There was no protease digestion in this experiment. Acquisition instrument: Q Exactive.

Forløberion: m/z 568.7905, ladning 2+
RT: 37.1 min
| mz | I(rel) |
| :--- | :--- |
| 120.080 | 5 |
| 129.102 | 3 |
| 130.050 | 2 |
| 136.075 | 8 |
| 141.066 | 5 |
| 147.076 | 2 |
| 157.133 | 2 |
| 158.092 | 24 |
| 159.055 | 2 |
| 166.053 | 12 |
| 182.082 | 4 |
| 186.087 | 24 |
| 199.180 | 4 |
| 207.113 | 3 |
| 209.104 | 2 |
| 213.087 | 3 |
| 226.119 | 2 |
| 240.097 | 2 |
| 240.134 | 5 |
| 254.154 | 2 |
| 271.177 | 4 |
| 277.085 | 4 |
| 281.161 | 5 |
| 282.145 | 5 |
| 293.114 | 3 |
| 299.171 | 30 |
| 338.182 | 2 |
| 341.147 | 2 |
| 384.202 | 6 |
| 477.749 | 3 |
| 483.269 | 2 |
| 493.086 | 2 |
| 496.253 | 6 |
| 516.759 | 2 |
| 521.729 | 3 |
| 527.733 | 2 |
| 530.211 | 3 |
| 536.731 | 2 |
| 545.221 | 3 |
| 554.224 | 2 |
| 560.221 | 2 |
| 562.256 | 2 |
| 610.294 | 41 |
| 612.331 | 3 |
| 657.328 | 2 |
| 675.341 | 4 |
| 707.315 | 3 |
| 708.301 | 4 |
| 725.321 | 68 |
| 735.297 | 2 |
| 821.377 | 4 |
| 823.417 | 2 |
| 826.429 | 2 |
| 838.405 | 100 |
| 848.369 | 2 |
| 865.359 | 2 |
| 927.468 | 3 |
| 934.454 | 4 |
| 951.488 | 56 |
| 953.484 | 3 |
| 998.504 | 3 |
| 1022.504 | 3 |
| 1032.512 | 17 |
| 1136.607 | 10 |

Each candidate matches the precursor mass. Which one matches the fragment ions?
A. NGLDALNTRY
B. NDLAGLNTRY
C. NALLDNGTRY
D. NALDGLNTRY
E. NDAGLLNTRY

Best fit: C

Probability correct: 0.99
Fragment ions:
- 182.082: y1
- 338.182: y2
- 496.253: y4
- 610.294: y5
- 725.321: y6
- 838.405: y7
- 951.488: y8
- 186.087: b2
- 299.171: b3
- 707.315: y6-H2O
- 708.301: y6-NH3
- 821.377: y7-NH3
- 934.454: y8-NH3
- 281.161: b3-H2O
- 282.145: b3-NH3
- 158.092: a2
- 271.177: a3
- 136.075: imm. Y